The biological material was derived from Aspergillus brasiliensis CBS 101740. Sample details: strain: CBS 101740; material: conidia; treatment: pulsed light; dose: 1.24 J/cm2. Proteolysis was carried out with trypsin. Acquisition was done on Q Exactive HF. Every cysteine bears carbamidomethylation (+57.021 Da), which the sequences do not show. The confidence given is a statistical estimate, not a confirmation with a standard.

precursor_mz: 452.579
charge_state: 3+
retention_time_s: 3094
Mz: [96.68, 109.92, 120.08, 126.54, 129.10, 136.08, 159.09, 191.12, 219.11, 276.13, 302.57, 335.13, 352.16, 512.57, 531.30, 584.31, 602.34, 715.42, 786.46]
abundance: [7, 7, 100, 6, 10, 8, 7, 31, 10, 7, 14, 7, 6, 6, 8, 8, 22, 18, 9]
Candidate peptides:
1. FAFGFALANNRK (0.90)
Modifications: none | Chemical formula: C64H94N18O15 | Calculated monoisotopic mass: 1354.7146 Da | Intensity explained: 76% | Bonds covered: 5 of 11 | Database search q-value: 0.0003 | Source protein: Isocitrate dehydrogenase [NAD] subunit 1, mitochondrial (ASPBRDRAFT_129332, A0A1L9UGJ5) | Location: 201-212 | Protein's organism: Aspergillus brasiliensis | Measured neutral mass: 1354.715 Da | Residues whose order the peaks leave open: F1-A2, F3-F5, N9-K12
Marked peaks:
  120.08 imm(F)
  191.12 a2
  602.34 y5
  715.42 y6
  129.10 y1-H2O
  219.11 b2
  786.46 y7
  531.30 y4
  276.13 AFG internal
  352.16 FGF internal